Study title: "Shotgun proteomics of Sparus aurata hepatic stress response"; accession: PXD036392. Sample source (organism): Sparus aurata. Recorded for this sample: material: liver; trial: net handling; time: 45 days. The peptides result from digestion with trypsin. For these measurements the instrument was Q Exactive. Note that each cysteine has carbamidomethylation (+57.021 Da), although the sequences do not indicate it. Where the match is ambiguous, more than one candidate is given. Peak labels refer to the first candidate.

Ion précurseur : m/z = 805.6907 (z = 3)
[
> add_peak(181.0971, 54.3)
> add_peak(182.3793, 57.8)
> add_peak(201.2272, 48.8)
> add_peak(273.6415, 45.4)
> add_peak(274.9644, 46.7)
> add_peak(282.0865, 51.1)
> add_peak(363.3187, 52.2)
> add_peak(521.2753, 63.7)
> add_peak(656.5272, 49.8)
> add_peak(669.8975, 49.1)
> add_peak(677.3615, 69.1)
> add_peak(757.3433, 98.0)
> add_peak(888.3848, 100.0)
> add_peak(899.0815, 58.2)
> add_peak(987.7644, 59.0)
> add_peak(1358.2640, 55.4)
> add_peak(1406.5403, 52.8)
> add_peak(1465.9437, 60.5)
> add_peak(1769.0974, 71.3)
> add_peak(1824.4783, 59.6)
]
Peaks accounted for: 521.2753 (y4), 677.3615 (y6), 757.3433 (b7), 888.3848 (b8)
ID: HNGFMGLMPTYMENDGVLCTK
Confidence: 60%
Could also be: something unlisted (40%)
Neutral mass: 2414.050 Da